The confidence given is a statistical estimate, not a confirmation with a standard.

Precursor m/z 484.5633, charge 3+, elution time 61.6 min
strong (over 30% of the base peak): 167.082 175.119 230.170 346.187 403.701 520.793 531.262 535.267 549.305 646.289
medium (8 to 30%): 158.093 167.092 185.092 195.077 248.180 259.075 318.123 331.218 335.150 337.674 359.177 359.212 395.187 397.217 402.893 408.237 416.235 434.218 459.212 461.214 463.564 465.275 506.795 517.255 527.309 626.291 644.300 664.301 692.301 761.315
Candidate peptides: {"(+229.16)-EGDDDRTVC(+57.02)R": "secure"}
Mods: a TMT 6/10/11-plex tag on the N-terminus and carbamidomethylation on C9 | Elemental formula: C53[13C]4H95N18[15N]O23S | Precursor mass error: +0.5 ppm | Explained intensity: 59% | Protein match: Clusterin (CLU, P10909) | Species: Homo sapiens | Measured neutral mass: 1450.668 Da | Stretches of unproven order: none
Explained peaks: y6^2+ (403.701) | y5^2+ (346.187) | y1 (175.119) | b3 (531.262) | b4 (646.289) | y4 (535.267) | cleaved tag (230.170) | y3 (434.218) | y7^2+ (461.214) | y1-NH3 (158.093) | b1 (359.212) | b2 (416.235) | y6-NH3^2+ (395.187) | y2 (335.150) | y5-NH3^2+ (337.674) | y2-NH3 (318.123) | b6^2+ (459.212) | a1 (331.218) | b5 (761.315) | y4-H2O (517.255)

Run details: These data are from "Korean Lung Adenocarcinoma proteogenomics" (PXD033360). The analysed material came from Homo sapiens. Conditions of this sample: material: lung tissue; clinical group: never-smoker lung adenocarcinoma without EGFR or ALK alteration; extract: tryptic peptides, high-pH reversed-phase fraction, global proteome; fraction: 10. The peptides result from digestion with trypsin. Tandem mass spectra were obtained on Q Exactive by means of HCD fragmentation.